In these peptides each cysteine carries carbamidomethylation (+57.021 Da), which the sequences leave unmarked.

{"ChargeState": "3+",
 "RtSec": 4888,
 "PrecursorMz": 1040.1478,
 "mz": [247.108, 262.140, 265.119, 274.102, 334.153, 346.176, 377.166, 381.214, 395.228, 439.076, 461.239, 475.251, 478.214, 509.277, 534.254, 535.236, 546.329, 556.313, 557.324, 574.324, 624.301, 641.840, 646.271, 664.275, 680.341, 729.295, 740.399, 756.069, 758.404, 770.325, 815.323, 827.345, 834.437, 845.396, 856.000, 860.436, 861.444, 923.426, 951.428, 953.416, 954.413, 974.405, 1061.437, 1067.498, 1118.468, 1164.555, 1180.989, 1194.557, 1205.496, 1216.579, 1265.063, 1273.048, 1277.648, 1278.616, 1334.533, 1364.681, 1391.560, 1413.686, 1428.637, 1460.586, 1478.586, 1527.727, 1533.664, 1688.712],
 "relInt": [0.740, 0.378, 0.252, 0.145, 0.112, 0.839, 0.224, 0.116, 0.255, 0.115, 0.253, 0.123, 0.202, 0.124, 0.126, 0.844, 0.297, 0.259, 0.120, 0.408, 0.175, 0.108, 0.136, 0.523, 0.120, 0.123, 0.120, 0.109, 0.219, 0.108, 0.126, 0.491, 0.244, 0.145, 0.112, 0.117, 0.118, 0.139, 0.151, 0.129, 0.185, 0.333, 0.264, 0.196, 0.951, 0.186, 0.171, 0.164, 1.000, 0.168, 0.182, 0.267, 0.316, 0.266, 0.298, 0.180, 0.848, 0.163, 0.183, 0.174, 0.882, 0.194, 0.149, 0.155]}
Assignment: YTVPLPSPVQDSENLSGESGSFYEGTDDK
Posterior probability: 99%
Formula: C135H200N32O53
Error: +8.9 ppm
Share of listed intensity explained: 73%
Cleavages seen: 19 of 28
Organism: Mus musculus
Order taken from the database: Y1-T2, V3-P4, P6-S7, P8-E13, D28-K29
Labelled peaks:
1205.50: y(11)
1118.47: y(10)
1478.59: y(14)
1391.56: y(13)
535.24: y(5)
346.18: b(3)-H2O
247.11: b(2)-H2O
664.28: y(6)
827.35: y(7)
574.32: b(5)
262.14: y(2)
974.41: y(8)
1334.53: y(12)
546.33: a(5)
1273.05: y(24)++
1061.44: y(9)
556.31: b(5)-H2O
395.23: PLPS internal
461.24: b(4)
265.12: b(2)
377.17: y(3)
758.40: b(7)
478.21: y(4)
1527.73: b(14)
624.30: PSPVQD internal
1460.59: y(14)-H2O
1180.99: y(22)++
1413.69: b(13)
1688.71: y(16)-NH3
274.10: SGE internal
646.27: y(6)-H2O
740.40: b(7)-H2O
381.21: PSPV internal

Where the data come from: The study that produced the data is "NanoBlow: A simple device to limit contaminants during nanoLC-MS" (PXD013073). The material is from Mus musculus. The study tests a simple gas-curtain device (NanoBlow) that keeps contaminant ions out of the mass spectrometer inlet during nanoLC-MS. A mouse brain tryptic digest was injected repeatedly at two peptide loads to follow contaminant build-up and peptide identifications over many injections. Recorded for this sample: material: brain tryptic digest; dose: 100 ng peptide injected. The protease here was trypsin. How were the spectra acquired? On Q Exactive, using HCD.